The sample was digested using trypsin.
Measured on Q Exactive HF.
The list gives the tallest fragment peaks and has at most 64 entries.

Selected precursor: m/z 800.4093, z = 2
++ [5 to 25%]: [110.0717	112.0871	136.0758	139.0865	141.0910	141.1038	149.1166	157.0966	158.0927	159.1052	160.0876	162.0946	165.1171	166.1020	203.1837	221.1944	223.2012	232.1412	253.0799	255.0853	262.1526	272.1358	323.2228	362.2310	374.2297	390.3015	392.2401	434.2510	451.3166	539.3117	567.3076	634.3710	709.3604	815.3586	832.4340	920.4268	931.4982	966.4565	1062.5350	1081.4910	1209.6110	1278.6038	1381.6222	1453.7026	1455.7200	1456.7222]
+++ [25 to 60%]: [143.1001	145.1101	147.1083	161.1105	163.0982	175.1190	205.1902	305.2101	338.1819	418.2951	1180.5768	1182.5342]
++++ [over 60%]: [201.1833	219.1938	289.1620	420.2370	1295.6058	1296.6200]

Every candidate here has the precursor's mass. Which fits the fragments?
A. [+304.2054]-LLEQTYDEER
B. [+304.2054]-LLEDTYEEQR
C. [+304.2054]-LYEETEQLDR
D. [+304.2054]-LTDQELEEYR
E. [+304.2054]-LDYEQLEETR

The answer is D, [+304.2054]-LTDQELEEYR. Number of matched b and y ions: 3 for A, 3 for B, 3 for C, 8 for D and 3 for E.

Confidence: confident, 99%
Interpreted peaks:
175.1190 → y1
338.1819 → y2
709.3604 → y5
966.4565 → y7
1081.4910 → y8
1182.5342 → y9
418.2951 → b1
634.3710 → b3
158.0927 → y1-NH3
390.3015 → a1
112.0871 → R-NH3 immonium
136.0758 → Y immonium